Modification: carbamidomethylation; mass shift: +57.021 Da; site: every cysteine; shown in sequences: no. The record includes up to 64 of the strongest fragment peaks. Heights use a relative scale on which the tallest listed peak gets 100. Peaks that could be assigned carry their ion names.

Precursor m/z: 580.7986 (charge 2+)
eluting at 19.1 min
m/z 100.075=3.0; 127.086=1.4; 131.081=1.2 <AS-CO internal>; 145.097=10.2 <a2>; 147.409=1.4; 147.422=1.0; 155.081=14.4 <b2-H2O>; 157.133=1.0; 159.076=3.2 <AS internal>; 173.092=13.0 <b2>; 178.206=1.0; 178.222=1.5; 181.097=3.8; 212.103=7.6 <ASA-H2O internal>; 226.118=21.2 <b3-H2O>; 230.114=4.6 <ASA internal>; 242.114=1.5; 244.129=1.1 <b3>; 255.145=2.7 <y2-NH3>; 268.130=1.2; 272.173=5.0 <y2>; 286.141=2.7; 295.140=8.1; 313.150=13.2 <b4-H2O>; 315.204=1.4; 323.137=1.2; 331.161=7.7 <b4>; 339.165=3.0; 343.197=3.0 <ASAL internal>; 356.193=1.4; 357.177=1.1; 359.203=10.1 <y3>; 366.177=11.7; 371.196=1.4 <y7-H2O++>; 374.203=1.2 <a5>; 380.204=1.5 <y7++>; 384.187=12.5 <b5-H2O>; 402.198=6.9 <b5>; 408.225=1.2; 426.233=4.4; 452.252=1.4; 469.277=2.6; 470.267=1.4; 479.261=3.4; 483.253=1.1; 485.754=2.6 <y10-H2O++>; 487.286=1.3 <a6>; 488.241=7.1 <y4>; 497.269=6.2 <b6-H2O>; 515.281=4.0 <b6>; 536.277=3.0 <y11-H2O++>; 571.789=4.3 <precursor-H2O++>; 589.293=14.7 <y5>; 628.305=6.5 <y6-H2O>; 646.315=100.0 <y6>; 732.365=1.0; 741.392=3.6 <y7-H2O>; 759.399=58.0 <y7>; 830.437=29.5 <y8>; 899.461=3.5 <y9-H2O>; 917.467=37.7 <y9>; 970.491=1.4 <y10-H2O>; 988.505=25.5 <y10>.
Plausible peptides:
1. ATASALGTESPR, 99%
PTMs: none | Precursor mass error: -0.6 ppm | Intensity explained: 88%

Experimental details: Experimental condition: run type: standard; material: synthetic tryptic peptide pool. Instrument and fragmentation method: Orbitrap Fusion ETD, HCD. Material: synthetic peptides.